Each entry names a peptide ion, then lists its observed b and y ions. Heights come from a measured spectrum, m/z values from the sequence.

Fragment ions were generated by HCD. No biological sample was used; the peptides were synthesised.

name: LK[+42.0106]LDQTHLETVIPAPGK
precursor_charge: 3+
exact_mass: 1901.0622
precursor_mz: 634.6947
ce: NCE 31
mass_to_charge: [147.113,204.134,284.197,301.187,372.224,397.281,469.277,560.803,581.335,582.361,611.327,695.888,753.402,765.930,782.477,809.944,894.996,911.520,1024.604,1320.716]
RelativeIntensity: [15,10,45,100,9,3,59,5,4,10,12,5,22,4,10,65,16,12,10,12]
ann: ["y1","y2","b2","y3","y4","b3","y5","b9++","y11++","y6","b10++","y13++","y14++","b13++","y8","y15++","y16++","y9","y10","b11"]

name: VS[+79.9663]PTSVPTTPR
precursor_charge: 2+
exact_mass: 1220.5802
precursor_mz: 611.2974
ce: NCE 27
mass_to_charge: [267.074,272.172,373.219,474.267,478.264,561.763,571.320,670.388,757.420,858.468,955.521]
RelativeIntensity: [7,4,1,1,24,2,100,11,16,12,11]
ann: ["b2","y2","y3","y4","y9++","y10++","y5","y6","y7","y8","y9"]

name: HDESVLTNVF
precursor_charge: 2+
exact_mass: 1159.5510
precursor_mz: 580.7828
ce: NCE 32
mass_to_charge: [166.086,253.093,265.155,341.164,382.136,391.688,469.168,498.243,568.236,681.320,782.368,896.411,995.479]
RelativeIntensity: [75,13,16,10,9,11,17,16,100,74,25,75,11]
ann: ["y1","b2","y2","b6++","b3","b7++","b4","b9++","b5","b6","b7","b8","b9"]

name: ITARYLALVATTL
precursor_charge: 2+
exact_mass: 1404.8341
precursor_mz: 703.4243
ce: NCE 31
mass_to_charge: [132.102,215.139,233.150,334.197,395.235,405.234,442.277,451.777,501.311,504.303,536.829,587.353,718.425,789.462,902.546,1001.614,1072.651,1173.699]
RelativeIntensity: [9,17,54,13,13,4,4,31,30,2,5,6,10,41,100,71,54,25]
ann: ["y1","b2","y2","y3","b7++","y4","b4","b8++","b9++","y5","b10++","b11++","b6","b7","b8","b9","b10","b11"]

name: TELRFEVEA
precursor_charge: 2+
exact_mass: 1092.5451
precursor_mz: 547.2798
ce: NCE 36
mass_to_charge: [219.098,231.098,344.182,388.701,500.283,647.351,750.378,776.394,863.462,875.462,992.505,1004.505]
RelativeIntensity: [4,21,2,6,13,8,3,100,14,25,2,6]
ann: ["y2","b2","b3","b6++","b4","b5","y6","b6","y7","b7","y8","b8"]

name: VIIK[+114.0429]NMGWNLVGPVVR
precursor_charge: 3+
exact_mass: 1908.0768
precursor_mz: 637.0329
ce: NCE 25
mass_to_charge: [175.119,213.160,235.658,313.703,326.244,470.309,527.330,528.787,568.382,585.808,626.398,642.350,671.358,739.482,792.427,813.465,818.456,848.969,853.525,870.487,1056.566,1096.626,1170.609,1283.693,1341.710]
RelativeIntensity: [6,42,4,4,7,17,100,4,3,16,76,21,4,22,23,4,5,67,21,5,5,5,14,4,4]
ann: ["y1","b2","y4++","y6++","b3","y4","y5","b8++","b4","b9++","y6","b10++","y12++","y7","y13++","b6","b14++","y14++","y8","b7","b8","y10","b9","b10","y12"]

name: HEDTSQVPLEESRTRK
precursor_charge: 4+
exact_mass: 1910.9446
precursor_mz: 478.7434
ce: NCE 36
mass_to_charge: [267.109,324.201,372.544,382.136,388.722,404.262,453.244,483.183,509.786,558.312,570.215,607.846,671.875,698.274,797.342]
RelativeIntensity: [10,6,9,5,3,1,7,9,14,100,8,7,1,23,1]
ann: ["b2","y5++","y9+++","b3","y6++","y3","y7++","b4","y8++","y9++","b5","y10++","y11++","b6","b7"]

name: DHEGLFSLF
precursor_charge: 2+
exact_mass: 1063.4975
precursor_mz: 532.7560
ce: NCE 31
mass_to_charge: [166.086,253.093,279.170,382.136,393.674,439.157,552.241,699.310,786.342,899.426]
RelativeIntensity: [100,15,17,15,5,17,42,28,39,8]
ann: ["y1","b2","y2","b3","b7++","b4","b5","b6","b7","b8"]

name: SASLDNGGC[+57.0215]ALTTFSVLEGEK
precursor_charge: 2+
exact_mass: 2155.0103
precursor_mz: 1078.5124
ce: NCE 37
mass_to_charge: [147.113,159.076,246.108,333.177,462.219,474.219,575.304,674.372,761.404,908.472,1009.520,1110.568,1223.652,1294.689,1568.762]
RelativeIntensity: [40,52,48,94,62,9,100,29,59,38,42,63,22,20,10]
ann: ["y1","b2","b3","y3","y4","b5","y5","y6","y7","y8","y9","y10","y11","y12","y15"]

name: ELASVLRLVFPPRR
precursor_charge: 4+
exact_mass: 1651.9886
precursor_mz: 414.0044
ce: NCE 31
mass_to_charge: [175.119,263.166,336.701,347.554,385.249,418.272,428.273,442.777,447.282,470.961,508.656,525.326,577.369,626.904,670.420,672.394]
RelativeIntensity: [6,6,2,2,11,20,5,2,59,100,4,7,2,2,2,1]
ann: ["y1","y4++","y5++","y8+++","y9+++","y10+++","y3","y7++","y11+++","y12+++","y13+++","y4","y9++","y10++","y11++","y5"]

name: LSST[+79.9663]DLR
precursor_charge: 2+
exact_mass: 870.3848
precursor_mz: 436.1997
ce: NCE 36
mass_to_charge: [175.119,201.123,288.203,403.230,758.308]
RelativeIntensity: [32,10,100,12,3]
ann: ["y1","b2","y2","y3","y6"]

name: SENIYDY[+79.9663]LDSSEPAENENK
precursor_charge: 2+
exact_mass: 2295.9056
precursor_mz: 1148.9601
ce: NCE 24
mass_to_charge: [261.156,331.125,390.198,444.209,504.241,607.272,633.284,801.374,927.359,930.416,965.329,1017.448,1040.923,1078.413,1104.480,1193.440,1219.507,1280.472,1332.591,1496.547,1575.621,1690.648,1853.711]
RelativeIntensity: [4,21,2,21,21,11,5,100,6,20,14,19,5,14,27,14,25,10,18,12,8,9,13]
ann: ["y2","b3","y3","b4","y4","b5","y5","y7","y15++","y8","b7","y9","y17++","b8","y10","b9","y11","b10","y12","b12","y13","y14","y15"]

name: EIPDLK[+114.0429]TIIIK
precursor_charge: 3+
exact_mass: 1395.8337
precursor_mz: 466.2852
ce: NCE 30
mass_to_charge: [147.113,187.144,243.134,260.197,373.281,415.279,471.821,486.365,529.334,577.861,587.413,829.551,942.635,1057.662]
RelativeIntensity: [21,2,9,19,18,3,6,7,4,100,18,5,6,6]
ann: ["y1","y3++","b2","y2","y3","y6++","y7++","y4","y8++","y9++","y5","y6","y7","y8"]